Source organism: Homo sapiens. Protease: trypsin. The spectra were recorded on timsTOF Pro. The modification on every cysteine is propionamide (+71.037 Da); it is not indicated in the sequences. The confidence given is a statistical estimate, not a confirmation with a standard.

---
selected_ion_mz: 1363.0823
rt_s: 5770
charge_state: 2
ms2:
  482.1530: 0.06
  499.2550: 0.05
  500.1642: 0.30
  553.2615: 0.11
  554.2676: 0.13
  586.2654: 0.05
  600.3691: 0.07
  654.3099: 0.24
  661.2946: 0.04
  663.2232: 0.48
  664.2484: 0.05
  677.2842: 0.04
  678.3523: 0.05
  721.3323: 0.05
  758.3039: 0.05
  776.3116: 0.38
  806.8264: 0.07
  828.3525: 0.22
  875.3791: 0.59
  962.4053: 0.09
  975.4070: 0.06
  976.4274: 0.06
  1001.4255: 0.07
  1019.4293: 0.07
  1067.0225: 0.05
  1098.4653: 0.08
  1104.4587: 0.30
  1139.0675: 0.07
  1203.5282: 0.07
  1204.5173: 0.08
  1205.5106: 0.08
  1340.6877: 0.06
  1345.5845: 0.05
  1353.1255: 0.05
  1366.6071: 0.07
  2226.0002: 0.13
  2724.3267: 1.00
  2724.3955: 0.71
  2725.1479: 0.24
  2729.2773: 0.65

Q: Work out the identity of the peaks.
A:
- y5, 553.2615
- y6, 654.3099
- y7, 828.3525
- y8, 975.4070
- y9, 1104.4587
- y10, 1203.5282
- y19, 2226.0002
- b5, 500.1642
- b6, 663.2232
- b7, 776.3116
- b8, 875.3791
- b9, 962.4053
- b10, 1019.4293
- b11, 1205.5106
- b5-H2O, 482.1530
- b7-H2O, 758.3039
- b10-H2O, 1001.4255
- precursor, 2725.1479

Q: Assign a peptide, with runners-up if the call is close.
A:
1. (-17.03)-QSDGEYLVSGWSETVEFCTGDYAK, 0.99